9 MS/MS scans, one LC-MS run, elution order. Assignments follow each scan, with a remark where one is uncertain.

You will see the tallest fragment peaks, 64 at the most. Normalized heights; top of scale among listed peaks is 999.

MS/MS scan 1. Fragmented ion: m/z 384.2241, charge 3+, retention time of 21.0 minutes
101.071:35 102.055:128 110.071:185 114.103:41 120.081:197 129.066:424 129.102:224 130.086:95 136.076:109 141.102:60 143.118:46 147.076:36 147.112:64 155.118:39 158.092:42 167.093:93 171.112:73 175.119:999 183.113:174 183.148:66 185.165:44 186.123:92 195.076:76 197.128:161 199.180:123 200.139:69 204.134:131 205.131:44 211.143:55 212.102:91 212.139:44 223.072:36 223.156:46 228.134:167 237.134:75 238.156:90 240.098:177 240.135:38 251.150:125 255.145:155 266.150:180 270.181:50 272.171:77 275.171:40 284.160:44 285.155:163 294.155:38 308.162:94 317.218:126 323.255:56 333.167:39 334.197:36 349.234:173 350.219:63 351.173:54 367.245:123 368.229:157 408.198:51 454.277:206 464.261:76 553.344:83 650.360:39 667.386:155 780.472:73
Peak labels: {"y1-H2O": 129.102, "y3": 454.277, "H immonium": 110.071, "b2-H2O": 240.098, "y5": 667.386, "a1": 102.055, "y1-NH3": 130.086, "y4": 553.344, "y6": 780.472, "y1": 147.112, "y5-NH3": 650.360, "y5^2": 334.197, "Q immonium": 101.071}
Top hit: EQILNVH[+57.0215]LK
Confidence: doubtful

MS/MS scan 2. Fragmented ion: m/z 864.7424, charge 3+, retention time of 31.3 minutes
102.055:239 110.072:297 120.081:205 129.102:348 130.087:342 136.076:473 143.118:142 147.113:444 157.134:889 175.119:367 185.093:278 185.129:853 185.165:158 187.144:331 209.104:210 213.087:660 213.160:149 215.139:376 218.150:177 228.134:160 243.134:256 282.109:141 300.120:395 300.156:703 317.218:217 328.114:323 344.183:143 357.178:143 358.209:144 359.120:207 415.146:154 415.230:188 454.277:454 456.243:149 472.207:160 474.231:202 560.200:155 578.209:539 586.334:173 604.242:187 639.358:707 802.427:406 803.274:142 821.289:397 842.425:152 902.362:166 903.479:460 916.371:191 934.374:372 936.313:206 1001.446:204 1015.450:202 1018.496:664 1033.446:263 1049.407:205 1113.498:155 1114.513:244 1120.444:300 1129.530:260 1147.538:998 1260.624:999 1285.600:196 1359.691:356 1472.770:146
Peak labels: {"y11": 1260.624, "y10": 1147.538, "a2": 157.134, "b2": 185.129, "y6": 639.358, "b3": 300.156, "y9": 1018.496, "int(DP)": 213.087, "int(PDSYD)": 578.209, "Y immonium": 136.076, "y4": 454.277, "y1": 147.113, "y7": 802.427, "int(PDS)": 300.120, "int(EL-CO)": 215.139, "b9": 934.374, "y12": 1359.691, "y1-H2O": 129.102, "y1-NH3": 130.087, "int(DPD)": 328.114, "b11": 1120.444, "H immonium": 110.072, "int(DP-CO)": 185.093, "y10-H2O": 1129.530, "int(EL)": 243.134, "E immonium": 102.055, "y3": 317.218, "int(HA)": 209.104, "int(DGGE)": 359.120, "b9-H2O": 916.371, "int(LV-CO)": 185.165, "int(DPDS)": 415.146, "int(LV)": 213.160, "y13": 1472.770, "int(GGEL)": 357.178, "int(PDS-H2O)": 282.109}
Top hit: LADPDSYDGGELVIEDTYGQHAVK
Confidence: confident
Matched intensity: 71%

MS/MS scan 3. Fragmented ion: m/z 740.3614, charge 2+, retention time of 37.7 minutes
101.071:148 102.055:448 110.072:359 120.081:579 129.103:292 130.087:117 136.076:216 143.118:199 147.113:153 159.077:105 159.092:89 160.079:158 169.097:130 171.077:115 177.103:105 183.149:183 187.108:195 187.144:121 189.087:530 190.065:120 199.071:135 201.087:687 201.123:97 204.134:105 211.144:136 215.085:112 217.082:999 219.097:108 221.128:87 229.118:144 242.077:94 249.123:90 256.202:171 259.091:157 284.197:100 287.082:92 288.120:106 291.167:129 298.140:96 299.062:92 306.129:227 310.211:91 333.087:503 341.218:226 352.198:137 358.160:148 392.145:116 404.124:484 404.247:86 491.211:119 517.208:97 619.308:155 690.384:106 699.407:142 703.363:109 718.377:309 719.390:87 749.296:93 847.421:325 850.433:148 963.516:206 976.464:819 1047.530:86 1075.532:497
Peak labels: {"F immonium": 120.081, "b2": 333.087, "b3": 404.124, "E immonium": 102.055, "y1-H2O": 129.103, "y8": 963.516, "y1": 147.113, "y7": 850.433, "a1": 190.065, "y1-NH3": 130.087, "y6": 703.363, "b4": 517.208}
Top hit: [+57.0215]-C[+57.0215]DAILFNAELEK
Confidence: leaning
Next best: C[+57.0215]D[+57.0215]AILFNAELEK [doubtful]
The site of the modification is ambiguous.

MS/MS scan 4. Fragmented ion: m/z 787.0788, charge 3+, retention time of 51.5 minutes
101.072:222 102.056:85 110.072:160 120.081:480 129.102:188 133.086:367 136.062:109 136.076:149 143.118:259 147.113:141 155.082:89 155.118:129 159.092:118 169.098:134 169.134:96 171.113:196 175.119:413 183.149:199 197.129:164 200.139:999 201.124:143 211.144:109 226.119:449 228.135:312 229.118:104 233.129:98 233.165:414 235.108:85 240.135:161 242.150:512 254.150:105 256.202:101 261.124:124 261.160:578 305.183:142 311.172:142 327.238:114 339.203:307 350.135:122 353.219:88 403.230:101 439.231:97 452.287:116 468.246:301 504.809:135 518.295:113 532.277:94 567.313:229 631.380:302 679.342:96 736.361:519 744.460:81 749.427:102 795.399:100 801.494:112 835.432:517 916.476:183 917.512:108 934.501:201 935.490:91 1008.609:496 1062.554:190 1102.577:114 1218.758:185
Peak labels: {"b2": 261.160, "y6": 736.361, "y7": 835.432, "F immonium": 120.081, "a2": 233.165, "y1": 175.119, "Q immonium": 101.072, "y8": 934.501, "y9": 1062.554, "int(PAA)": 240.135, "int(PAAA)": 311.172, "y3": 403.230, "int(PAAAQ)": 439.231, "y5": 679.342, "y4": 532.277, "int(LPAA)": 353.219, "E immonium": 102.056}
Top hit: LFLPAAAQEN[+0.9840]LQQVVGFELDR
Confidence: tentative
Next best: LFLPAAAQENLQ[+0.9840]QVVGFELDR [doubtful]; LFLPAAAQ[+0.9840]ENLQQVVGFELDR [doubtful]

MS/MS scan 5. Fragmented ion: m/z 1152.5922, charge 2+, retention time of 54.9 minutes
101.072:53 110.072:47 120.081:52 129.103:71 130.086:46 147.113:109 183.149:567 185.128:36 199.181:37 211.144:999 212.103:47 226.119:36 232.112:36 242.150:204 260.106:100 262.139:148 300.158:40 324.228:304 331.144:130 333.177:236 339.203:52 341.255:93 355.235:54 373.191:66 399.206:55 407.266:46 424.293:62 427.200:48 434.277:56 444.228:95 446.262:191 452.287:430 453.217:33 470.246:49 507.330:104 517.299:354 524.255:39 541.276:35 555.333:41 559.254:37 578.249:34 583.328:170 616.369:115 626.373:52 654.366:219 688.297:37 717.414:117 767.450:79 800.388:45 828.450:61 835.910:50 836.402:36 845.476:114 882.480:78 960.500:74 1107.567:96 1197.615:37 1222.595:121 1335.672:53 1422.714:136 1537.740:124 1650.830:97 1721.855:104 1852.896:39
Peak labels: {"b2": 211.144, "a2": 183.149, "b4": 452.287, "y5": 517.299, "b3": 324.228, "y3": 333.177, "b6": 654.366, "int(IQ)": 242.150, "y4": 446.262, "b5": 583.328, "y2": 262.139, "y13": 1422.714, "int(QMA)": 331.144, "y14": 1537.740, "y11": 1222.595, "y7": 717.414, "y6": 616.369, "y8": 845.476, "y1": 147.113, "y16": 1721.855, "int(QM)": 260.106, "y15": 1650.830, "y10": 1107.567, "int(IQMA)": 444.228, "b7": 767.450, "b8": 882.480, "y9": 960.500, "y1-H2O": 129.103, "int(IQM)": 373.191, "a4": 424.293, "y8-NH3": 828.450, "b4-H2O": 434.277, "int(LIQ)": 355.235, "y12": 1335.672, "Q immonium": 101.072, "F immonium": 120.081, "a6": 626.373, "y1-NH3": 130.086, "a5": 555.333, "int(ALD)": 300.158, "y17": 1852.896, "b11": 1197.615, "int(AL)": 185.128, "int(QM-CO)": 232.112}
Top hit: PLIQMALDSLDFDQTVALADK
Confidence: confident
Matched intensity: 87%

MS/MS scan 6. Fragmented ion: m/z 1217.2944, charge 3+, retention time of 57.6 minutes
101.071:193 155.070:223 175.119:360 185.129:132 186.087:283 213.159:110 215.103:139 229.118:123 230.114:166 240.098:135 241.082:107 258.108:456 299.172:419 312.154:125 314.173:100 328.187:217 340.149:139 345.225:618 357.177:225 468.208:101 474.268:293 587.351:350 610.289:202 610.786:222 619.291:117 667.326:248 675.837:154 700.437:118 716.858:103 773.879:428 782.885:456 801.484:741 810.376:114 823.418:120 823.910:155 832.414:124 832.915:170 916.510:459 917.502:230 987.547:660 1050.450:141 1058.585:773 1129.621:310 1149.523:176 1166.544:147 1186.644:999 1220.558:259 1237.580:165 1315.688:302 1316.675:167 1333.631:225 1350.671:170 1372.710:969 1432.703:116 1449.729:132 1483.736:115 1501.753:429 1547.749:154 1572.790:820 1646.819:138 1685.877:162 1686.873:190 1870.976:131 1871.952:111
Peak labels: {"y12": 1186.644, "y14": 1372.710, "y16": 1572.790, "y10": 1058.585, "y7": 801.484, "y9": 987.547, "y3": 345.225, "y8": 916.510, "b15^2": 782.885, "b2": 258.108, "y15": 1501.753, "b15-H2O^2": 773.879, "int(LGQ)": 299.172, "y1": 175.119, "y5": 587.351, "y11": 1129.621, "y13": 1315.688, "y4": 474.268, "int(GQ)": 186.087, "b12-NH3": 1220.558, "b13-NH3^2": 667.326, "b3": 357.177, "b13-NH3": 1333.631, "b12-NH3^2": 610.786, "int(IVD)": 328.187, "b12-H2O^2": 610.289, "a1": 101.071, "y34-NH3^2": 1686.873, "b11-NH3": 1149.523, "b16^2 M+1": 832.915, "b13": 1350.671, "a2": 230.114, "b12": 1237.580, "y17": 1685.877, "b16-NH3^2": 823.910, "b13^2": 675.837, "b11": 1166.544, "b10-NH3": 1050.450, "b3-NH3": 340.149, "int(VD)": 215.103, "b2-H2O": 240.098, "b14": 1449.729, "int(AI)": 185.129, "b16^2": 832.414, "int(EV)": 229.118, "b16-H2O^2": 823.418, "y6": 700.437, "b12^2": 619.291, "b14-NH3": 1432.703, "y15-H2O": 1483.736, "int(IV)": 213.159, "b2-NH3": 241.082, "b14-NH3^2": 716.858, "b4-H2O": 468.208, "int(VDV)": 314.173}
Top hit: QEVETGSAQHVAIVDVLGQIAEGEGAAADTIIEGLR isolated at M+3
Confidence: confident
Matched intensity: 92%

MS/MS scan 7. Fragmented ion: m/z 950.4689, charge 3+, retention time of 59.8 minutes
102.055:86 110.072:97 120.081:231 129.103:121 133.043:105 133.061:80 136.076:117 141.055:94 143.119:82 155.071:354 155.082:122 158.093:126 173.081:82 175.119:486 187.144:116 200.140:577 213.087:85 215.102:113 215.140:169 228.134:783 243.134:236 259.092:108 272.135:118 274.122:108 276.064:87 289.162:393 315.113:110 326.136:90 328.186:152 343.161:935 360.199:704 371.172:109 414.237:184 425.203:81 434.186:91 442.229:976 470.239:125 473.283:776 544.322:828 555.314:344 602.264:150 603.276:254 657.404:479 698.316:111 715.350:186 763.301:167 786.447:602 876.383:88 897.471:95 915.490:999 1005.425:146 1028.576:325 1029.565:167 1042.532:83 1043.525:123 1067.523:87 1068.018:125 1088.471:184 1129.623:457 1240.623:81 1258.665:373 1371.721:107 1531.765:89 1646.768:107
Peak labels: {"y8": 915.490, "b4": 442.229, "b3": 343.161, "y5": 544.322, "b2": 228.134, "y4": 473.283, "y3": 360.199, "y7": 786.447, "a2": 200.140, "y1": 175.119, "y6": 657.404, "y10": 1129.623, "y2": 289.162, "y11": 1258.665, "b5": 555.314, "y9": 1028.576, "int(PGFSVD)": 603.276, "int(LE)": 243.134, "F immonium": 120.081, "b6": 715.350, "a4": 414.237, "int(TL)": 215.140, "int(IDV)": 328.186, "y1-NH3": 158.093, "y19^2 M+1": 1068.018, "int(PG)": 155.082, "y2-NH3": 272.135, "int(TL-CO)": 187.144, "int(DV)": 215.102, "b6-NH3": 698.316, "int(C[+57.0215]PG)": 315.113, "int(IC[+57.0215]P)": 371.172, "int(IC[+57.0215])": 274.122, "int(EE)": 259.092, "C(cam) immonium": 133.043, "y8-H2O": 897.471, "b3-NH3": 326.136, "y13": 1531.765, "y19^2": 1067.523, "int(DC[+57.0215])": 276.064, "E immonium": 102.055, "b4-NH3": 425.203}
Top hit: NIDVIC[+57.0215]PGFSVDC[+57.0215]LETLEEIALANR isolated at M+1
Confidence: tentative
Next best: NIDVLC[+57.0215]PGFSVDC[+57.0215]LETLEEIAIANR isolated at M+1 [tentative]
Leucine and isoleucine cannot be told apart here.

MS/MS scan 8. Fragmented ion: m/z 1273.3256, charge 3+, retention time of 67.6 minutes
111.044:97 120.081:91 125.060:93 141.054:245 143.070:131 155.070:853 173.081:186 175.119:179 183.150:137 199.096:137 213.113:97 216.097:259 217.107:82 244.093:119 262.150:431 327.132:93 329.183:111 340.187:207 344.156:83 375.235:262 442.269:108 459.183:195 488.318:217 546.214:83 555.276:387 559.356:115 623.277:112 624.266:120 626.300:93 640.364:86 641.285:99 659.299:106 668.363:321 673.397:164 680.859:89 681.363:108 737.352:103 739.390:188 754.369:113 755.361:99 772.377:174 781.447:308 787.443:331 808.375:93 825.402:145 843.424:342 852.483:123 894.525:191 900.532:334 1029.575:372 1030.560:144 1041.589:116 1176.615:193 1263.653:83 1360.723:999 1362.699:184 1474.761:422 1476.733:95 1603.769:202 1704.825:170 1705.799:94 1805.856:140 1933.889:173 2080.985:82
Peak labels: {"y12": 1360.723, "y2": 262.150, "y13": 1474.761, "int(PIESGA)": 555.276, "y9": 1029.575, "b8": 843.424, "y8": 900.532, "y7": 787.443, "y3": 375.235, "b2": 216.097, "y4": 488.318, "int(PIE)": 340.187, "b4": 459.183, "y1": 175.119, "b7": 772.377, "y6": 673.397, "b8-H2O": 825.402, "int(QD)": 244.093, "y5": 559.356, "b7-H2O": 754.369, "int(SGAI)": 329.183, "y12^2 M+1": 681.363, "b6": 659.299, "b7-NH3": 755.361, "b6-H2O": 641.285, "b3-NH3": 327.132, "F immonium": 120.081, "y12^2": 680.859, "b3": 344.156, "y11": 1263.653, "b5": 546.214}
Top hit: SQQDSLLAPIESGAIILFGATTENPSFELNNALLSR isolated at M+1
Confidence: confident
Matched intensity: 55%

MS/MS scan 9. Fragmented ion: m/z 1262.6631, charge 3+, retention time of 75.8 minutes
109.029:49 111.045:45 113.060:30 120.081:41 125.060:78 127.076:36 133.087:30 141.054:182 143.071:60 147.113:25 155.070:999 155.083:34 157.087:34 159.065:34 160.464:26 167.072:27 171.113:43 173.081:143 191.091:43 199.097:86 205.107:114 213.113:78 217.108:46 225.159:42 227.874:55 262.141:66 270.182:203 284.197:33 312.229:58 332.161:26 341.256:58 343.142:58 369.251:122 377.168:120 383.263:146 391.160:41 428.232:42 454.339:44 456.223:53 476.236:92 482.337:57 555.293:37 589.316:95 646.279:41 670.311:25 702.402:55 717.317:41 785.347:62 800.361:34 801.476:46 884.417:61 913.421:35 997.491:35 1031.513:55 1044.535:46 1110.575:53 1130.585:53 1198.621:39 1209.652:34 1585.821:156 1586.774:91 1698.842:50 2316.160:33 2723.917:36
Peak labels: {"b3": 270.182, "y14": 1585.821, "int(AVVL)": 383.263, "b4": 369.251, "y3": 377.168, "y5": 589.316, "y4": 476.236, "y2": 262.141, "a4": 341.256, "int(VVL)": 312.229, "int(PMN)": 343.142, "b5": 482.337, "y6": 702.402, "y7": 801.476, "a5": 454.339, "b2": 171.113, "int(FNE)": 391.160, "F immonium": 120.081, "int(PAY)": 332.161, "y1": 147.113}
Top hit: VAVVLPAYNAEATLLATFNEIPMNIVDDVILVDDK
Confidence: fairly confident
Matched intensity: 32%

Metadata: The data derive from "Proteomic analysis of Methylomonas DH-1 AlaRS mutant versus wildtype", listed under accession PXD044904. In terms of species, the sample is from Methylomonas sp. Peptides were generated by digestion with trypsin. Fragmentation: HCD; instrument: Q Exactive Plus.